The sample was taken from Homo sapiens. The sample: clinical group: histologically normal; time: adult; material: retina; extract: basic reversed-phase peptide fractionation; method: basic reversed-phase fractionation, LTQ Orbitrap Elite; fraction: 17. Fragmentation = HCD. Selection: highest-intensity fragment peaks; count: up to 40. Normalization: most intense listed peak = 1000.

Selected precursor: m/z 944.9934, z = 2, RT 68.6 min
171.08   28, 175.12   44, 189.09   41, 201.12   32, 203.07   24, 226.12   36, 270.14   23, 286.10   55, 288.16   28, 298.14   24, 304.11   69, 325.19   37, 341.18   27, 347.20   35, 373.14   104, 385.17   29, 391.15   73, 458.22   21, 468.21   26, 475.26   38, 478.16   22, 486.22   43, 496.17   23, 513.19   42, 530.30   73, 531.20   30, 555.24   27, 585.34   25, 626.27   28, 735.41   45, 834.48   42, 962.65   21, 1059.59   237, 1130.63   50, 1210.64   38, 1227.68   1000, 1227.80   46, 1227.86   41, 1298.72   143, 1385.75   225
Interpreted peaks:
- 171.08: b2-H2O
- 175.12: y1
- 189.09: b2
- 201.12: internal SL
- 203.07: internal DS
- 226.12: internal PQ
- 270.14: internal SLS-H2O
- 286.10: b3-H2O
- 288.16: internal SLS
- 304.11: b3
- 325.19: internal PQV
- 347.20: y3
- 373.14: b4-H2O
- 391.15: b4
- 475.26: y4
- 486.22: b5-H2O
- 530.30: y9++
- 585.34: internal PQVFL
- 735.41: y6
- 834.48: y7
- 1059.59: y9
- 1130.63: y10
- 1227.68: y11
- 1298.72: y12
- 1385.75: y13
Call: STDSLSAPAPQVFLQATR 0.99
PTMs: none
Calculated monoisotopic mass: 1887.9690 Da
Mass error: +1.7 ppm
Share of listed intensity explained: 85%
Bond coverage: 13 of 17
Residues whose order the peaks leave open: S1-T2, P10-Q11, F13-L14, A16-T17